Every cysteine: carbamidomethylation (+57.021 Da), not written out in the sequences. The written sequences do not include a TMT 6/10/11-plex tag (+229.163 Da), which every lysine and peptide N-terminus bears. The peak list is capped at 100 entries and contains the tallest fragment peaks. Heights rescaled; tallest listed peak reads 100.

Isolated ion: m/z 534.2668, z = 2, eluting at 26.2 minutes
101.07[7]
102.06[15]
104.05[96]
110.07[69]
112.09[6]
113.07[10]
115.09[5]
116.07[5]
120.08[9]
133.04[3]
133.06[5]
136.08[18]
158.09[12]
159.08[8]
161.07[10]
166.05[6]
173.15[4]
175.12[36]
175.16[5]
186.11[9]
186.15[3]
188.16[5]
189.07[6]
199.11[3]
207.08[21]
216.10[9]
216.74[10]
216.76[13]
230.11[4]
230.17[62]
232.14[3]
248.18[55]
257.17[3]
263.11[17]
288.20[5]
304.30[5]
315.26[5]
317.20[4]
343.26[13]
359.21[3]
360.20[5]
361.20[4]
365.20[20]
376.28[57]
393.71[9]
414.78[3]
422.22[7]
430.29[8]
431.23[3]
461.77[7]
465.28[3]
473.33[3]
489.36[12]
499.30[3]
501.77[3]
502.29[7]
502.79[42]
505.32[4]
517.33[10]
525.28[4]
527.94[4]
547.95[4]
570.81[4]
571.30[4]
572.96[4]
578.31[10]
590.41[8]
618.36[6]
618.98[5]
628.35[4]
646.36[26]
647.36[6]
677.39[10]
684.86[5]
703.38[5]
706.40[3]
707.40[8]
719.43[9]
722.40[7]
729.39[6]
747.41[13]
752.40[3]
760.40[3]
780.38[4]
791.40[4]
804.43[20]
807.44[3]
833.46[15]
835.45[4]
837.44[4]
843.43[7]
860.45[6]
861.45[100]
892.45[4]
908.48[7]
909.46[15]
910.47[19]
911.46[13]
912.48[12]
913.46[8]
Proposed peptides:
1. LSSETGGMG: high
Mods: only the fixed ones; Elemental formula: C40[13C]4H75N10[15N]O17S; Calculated mass: 1066.5168 Da; Explained intensity: 36%; Cleavages seen: 7 of 8; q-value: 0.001; Neutral mass: 1066.519 Da; Stretches of unproven order: M8-G9
Peak labels:
immonium E 102.06
immonium M 104.05
y2-H2O+ 189.07
y2+ 207.08
int. TGG 216.10
intact tag 230.17
a1+ 315.26
b1+ 343.26
b2+ 430.29
b3-H2O+ 499.30
b3+ 517.33
b4-H2O+ 628.35
b4+ 646.36
b5-H2O+ 729.39
b5+ 747.41
b6+ 804.43
a7+ 833.46
b7-H2O+ 843.43
b7+ 861.45

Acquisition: The sample under study is from Rattus norvegicus. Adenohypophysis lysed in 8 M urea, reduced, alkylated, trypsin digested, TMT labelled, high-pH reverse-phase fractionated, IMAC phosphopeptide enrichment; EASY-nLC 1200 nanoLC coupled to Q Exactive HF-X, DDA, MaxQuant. Sample conditions: material: adenohypophysis; multiplexed conditions: negative control and GnRH (gonadorelin) treated. Cleaved with trypsin. Peptide fragmentation: HCD.